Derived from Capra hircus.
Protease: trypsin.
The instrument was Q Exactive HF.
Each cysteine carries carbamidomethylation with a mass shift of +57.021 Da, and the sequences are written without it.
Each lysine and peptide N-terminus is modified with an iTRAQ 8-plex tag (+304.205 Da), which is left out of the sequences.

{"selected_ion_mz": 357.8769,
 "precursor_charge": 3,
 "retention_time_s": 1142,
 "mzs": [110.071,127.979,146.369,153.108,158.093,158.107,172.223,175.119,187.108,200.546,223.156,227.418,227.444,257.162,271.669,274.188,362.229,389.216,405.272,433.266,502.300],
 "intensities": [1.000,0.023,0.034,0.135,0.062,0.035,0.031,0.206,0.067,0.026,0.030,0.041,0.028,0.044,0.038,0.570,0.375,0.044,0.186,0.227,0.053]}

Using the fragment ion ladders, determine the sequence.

Precursor m/z 357.8769 at 3+ works out to 1070.609 Da neutral mass.

Beginning at water plus a proton (19.018), read the y ions from the C-terminus:
y1 175.119: +156.101 = R
y2 274.188: +99.069 = V
y3 389.216: +115.028 = D
y4 502.300: +113.084 = L/I
Intact peptide (MH+) less the final y ion: 569.32 = possibly H + Q, after taking off the terminal +304.21 (order not shown)

The b-ion series, read from the N-terminus, with a start of 1.007 (one proton):
b1 362.229: +361.222 = G with the terminal +304.21
b2 433.266: +71.037 = A

Joining the ladders at b 433.266 and y 502.300: 137.06 = H

It matches GAHIDVR, which is 1070.614 Da by calculation. Caveat: nothing in these steps tells L from I.

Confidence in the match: 0.99
Interpreted peaks: immonium H (110.071); y(2) (274.188); b(1) (362.229); b(2) (433.266); y(1) (175.119); a(2) (405.272); y(1)-NH3 (158.093); y(4) (502.300); y(2)-NH3 (257.162); y(3) (389.216)